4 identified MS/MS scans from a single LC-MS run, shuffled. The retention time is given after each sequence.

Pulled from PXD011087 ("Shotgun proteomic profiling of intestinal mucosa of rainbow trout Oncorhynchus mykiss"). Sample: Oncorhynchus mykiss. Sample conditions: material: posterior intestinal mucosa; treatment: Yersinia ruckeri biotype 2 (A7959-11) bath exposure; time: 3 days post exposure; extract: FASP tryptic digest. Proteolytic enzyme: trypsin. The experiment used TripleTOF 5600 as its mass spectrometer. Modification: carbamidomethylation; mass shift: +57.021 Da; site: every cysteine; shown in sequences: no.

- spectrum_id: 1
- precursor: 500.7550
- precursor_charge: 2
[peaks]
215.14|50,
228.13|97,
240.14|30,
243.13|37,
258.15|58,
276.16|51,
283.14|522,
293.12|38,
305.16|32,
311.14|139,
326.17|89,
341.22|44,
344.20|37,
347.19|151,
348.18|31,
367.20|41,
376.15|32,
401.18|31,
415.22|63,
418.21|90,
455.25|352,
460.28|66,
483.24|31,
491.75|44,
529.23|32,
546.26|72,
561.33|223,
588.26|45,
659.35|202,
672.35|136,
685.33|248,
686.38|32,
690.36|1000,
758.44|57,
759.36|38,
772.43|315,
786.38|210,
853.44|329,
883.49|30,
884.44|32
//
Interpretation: FYETIAEK
Estimated confidence: firm
Other candidates: nothing close
Peak labels: 215.14 [internal TI] | 258.15 [y2-H2O+] | 276.16 [y2+] | 283.14 [a2+] | 311.14 [b2+] | 347.19 [y3+] | 415.22 [internal ETIA] | 418.21 [y7-H2O++] | 460.28 [y4+] | 491.75 [prec-H2O++] | 561.33 [y5+] | 672.35 [y6-H2O+] | 690.36 [y6+] | 853.44 [y7+]
RT (min): 36.1

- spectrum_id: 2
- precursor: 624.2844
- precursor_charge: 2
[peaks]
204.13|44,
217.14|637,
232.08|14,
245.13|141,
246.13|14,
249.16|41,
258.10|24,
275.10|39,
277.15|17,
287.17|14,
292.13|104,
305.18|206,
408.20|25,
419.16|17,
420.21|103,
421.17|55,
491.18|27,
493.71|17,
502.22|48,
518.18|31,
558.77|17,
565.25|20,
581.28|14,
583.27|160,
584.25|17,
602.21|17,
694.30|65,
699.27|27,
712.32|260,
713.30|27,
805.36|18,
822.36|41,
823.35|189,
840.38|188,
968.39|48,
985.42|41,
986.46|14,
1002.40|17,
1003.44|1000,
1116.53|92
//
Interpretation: MIYQEYDTGK
Estimated confidence: firm
Other candidates: nothing close
Peak labels: 204.13 [y2+] | 217.14 [a2+] | 245.13 [b2+] | 287.17 [y3-H2O+] | 292.13 [internal YQ] | 305.18 [y3+] | 408.20 [b3+] | 420.21 [y4+] | 421.17 [internal YQE] | 493.71 [y8-NH3++] | 502.22 [y8++] | 558.77 [y9++] | 565.25 [y5-H2O+] | 583.27 [y5+] | 694.30 [y6-H2O+] | 712.32 [y6+] | 822.36 [y7-H2O+] | 823.35 [y7-NH3+] | 840.38 [y7+] | 985.42 [y8-H2O+] | 1003.44 [y8+] | 1116.53 [y9+]
RT (min): 37.2

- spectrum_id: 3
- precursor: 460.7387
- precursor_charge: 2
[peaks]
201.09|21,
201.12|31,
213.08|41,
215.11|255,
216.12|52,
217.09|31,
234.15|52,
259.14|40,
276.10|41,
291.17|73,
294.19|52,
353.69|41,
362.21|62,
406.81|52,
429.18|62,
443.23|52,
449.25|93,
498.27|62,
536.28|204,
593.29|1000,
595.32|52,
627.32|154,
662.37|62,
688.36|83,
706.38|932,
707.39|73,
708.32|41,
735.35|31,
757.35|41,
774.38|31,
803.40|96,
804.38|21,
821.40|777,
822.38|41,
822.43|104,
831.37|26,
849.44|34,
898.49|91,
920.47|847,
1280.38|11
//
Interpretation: VDLGSSAGSK
Estimated confidence: firm
Other candidates: nothing close
Peak labels: 215.11 [b2+] | 216.12 [y5-H2O++] | 234.15 [y2+] | 291.17 [y3+] | 353.69 [y8++] | 362.21 [y4+] | 449.25 [y5+] | 536.28 [y6+] | 593.29 [y7+] | 688.36 [y8-H2O+] | 706.38 [y8+] | 774.38 [b9+] | 803.40 [y9-H2O+] | 804.38 [y9-NH3+] | 821.40 [y9+] | 920.47 [prec+]
RT (min): 18.8

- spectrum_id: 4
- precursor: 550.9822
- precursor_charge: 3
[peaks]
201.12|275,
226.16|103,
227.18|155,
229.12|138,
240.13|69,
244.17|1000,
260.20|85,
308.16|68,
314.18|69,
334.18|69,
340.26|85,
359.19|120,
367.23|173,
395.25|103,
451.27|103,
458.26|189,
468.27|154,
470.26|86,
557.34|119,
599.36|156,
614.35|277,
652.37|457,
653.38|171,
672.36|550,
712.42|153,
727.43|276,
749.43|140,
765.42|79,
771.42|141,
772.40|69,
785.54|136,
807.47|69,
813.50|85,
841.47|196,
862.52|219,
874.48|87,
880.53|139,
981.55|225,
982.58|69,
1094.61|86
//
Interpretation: EVAIKEPLVDVVDPK
Estimated confidence: firm
Other candidates: nothing close
Peak labels: 201.12 [a2+] | 226.16 [y2-H2O+] | 229.12 [b2+] | 244.17 [y2+] | 359.19 [y3+] | 451.27 [y12+++] | 458.26 [y4+] | 557.34 [y5+] | 652.37 [b6-H2O+] | 672.36 [y6+] | 749.43 [b7-H2O+] | 771.42 [y7+] | 981.55 [y9+] | 1094.61 [b10+]
RT (min): 55.5